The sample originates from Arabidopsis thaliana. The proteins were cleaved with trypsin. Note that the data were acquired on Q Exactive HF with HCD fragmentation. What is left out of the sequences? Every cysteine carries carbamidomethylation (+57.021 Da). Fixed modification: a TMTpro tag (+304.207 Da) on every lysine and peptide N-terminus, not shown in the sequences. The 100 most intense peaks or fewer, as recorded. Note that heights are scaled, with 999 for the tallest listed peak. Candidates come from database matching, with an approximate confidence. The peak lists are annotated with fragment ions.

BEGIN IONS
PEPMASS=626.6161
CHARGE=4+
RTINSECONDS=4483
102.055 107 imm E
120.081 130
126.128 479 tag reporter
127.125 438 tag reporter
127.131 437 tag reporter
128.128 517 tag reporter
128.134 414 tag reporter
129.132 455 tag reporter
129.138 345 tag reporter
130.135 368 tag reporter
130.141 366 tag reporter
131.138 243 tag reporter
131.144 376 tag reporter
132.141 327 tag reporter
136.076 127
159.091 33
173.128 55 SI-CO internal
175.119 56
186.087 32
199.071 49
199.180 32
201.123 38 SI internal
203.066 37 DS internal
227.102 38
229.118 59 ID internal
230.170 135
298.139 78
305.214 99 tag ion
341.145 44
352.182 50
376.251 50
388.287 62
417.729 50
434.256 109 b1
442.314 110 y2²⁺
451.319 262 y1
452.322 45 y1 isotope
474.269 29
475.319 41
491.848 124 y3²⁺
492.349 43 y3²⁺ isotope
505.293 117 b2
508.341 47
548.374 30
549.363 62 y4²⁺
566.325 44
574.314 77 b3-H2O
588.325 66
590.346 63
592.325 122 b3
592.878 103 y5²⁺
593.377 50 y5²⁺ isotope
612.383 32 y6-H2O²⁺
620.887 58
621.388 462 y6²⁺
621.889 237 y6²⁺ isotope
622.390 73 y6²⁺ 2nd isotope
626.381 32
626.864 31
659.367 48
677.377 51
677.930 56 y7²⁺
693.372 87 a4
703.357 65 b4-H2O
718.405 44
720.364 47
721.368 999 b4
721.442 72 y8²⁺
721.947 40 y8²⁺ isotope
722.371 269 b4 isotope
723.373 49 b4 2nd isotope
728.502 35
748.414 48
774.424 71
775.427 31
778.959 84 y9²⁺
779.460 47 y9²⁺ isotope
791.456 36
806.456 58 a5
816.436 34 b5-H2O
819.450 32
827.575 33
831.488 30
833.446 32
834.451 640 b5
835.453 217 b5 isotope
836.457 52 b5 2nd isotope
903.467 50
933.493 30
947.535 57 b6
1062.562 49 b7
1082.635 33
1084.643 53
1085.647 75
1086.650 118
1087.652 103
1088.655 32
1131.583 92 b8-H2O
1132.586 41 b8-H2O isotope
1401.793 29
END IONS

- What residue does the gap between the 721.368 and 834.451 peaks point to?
  The difference is 113.083, which corresponds to leucine or isoleucine (L/I), residue mass 113.084.

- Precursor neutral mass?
  2502.435 Da, found by subtracting 1.00728 from the m/z and multiplying the difference by 4.

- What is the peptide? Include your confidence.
  EASELIDSIGSDVKK
Probability correct: 99%
Looks chimeric with: AVDSAANVQPENVESVWNLR (4+, m/z 626.33): 175.119 is y1, 475.319 is b2, 588.325 is y4, 590.346 is b3, 677.377 is b4, 748.414 is b5, 774.424 is y6, 819.450 is b6, 903.467 is y7, 933.493 is b7